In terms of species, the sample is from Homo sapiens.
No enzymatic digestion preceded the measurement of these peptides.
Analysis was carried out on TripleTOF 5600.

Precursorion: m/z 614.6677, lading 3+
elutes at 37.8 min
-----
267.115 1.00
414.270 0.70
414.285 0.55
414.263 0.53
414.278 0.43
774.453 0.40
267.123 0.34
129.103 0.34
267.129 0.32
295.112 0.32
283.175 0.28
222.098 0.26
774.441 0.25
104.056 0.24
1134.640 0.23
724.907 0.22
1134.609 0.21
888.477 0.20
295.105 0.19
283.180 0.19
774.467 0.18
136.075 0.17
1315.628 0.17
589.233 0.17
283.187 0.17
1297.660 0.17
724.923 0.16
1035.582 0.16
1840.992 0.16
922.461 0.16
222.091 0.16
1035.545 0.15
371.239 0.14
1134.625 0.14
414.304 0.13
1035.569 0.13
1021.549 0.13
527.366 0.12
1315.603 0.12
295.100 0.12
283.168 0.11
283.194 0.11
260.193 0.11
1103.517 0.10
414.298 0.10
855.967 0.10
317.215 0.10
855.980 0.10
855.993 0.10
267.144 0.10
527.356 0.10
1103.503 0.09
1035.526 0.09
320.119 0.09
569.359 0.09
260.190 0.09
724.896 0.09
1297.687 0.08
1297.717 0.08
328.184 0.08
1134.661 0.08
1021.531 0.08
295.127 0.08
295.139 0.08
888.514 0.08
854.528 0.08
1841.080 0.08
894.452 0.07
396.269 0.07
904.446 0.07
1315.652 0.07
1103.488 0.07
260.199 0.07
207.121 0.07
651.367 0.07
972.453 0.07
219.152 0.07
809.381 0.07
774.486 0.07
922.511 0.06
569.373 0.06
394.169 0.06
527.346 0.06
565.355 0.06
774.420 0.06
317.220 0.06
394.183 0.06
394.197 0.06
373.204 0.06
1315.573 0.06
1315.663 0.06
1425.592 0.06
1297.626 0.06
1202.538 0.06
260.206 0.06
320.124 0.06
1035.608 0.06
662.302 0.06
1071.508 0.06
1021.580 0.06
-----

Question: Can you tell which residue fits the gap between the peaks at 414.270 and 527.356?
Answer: The peaks are 113.086 apart, matching leucine or isoleucine (L/I) with residue mass 113.084.

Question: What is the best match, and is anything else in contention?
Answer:
1. MYVFGDFKDVLIPGKL (confidence 0.99)

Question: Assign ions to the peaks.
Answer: 260.199 is y2; 317.220 is y3; 414.270 is y4; 527.356 is y5; 854.528 is y8; 565.355 is y10++; 651.367 is y12++; 724.907 is y13++; 774.441 is y14++; 855.980 is y15++; 295.112 is b2; 394.183 is b3; 1103.488 is b9; 1202.538 is b10; 1315.628 is b11; 855.967 is b15++; 1297.626 is b11-H2O; 104.056 is a1; 267.115 is a2; 283.175 is internal PGK; 320.124 is internal FGD; 328.184 is internal DVL; 136.075 is Imm-Y

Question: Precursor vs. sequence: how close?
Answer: theoretical_mz=614.6672; error=+0.8 ppm.